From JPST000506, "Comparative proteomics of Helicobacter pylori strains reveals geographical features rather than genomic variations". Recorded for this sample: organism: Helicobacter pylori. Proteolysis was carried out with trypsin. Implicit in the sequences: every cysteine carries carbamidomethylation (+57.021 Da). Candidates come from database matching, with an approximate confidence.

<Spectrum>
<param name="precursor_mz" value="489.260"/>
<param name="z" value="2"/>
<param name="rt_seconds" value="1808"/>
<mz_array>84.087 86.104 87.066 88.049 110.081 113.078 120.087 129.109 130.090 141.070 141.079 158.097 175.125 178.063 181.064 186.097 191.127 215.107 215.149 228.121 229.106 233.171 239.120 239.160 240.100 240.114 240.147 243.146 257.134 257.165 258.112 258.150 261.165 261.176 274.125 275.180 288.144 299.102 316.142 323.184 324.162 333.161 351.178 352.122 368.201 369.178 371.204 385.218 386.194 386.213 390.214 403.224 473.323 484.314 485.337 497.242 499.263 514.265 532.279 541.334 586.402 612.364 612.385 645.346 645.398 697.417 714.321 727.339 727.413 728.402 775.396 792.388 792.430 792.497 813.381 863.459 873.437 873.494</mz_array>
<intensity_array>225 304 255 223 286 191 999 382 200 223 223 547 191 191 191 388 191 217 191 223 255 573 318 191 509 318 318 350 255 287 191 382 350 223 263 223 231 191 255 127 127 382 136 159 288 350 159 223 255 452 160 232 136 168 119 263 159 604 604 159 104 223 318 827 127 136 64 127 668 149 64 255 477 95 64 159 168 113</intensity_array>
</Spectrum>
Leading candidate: NAFLEQQK, secure, 98%
PTMs: none | Measured neutral mass: 976.505 Da
Fragment matches:
403.22  y3
532.28  y4
645.35  y5
323.18  y5(2+)
792.43  y6
863.46  y7
333.16  b3
257.17  y2-H2O
258.15  y2-NH3
386.21  y3-NH3
514.27  y4-H2O
775.40  y6-NH3
813.38  b7-H2O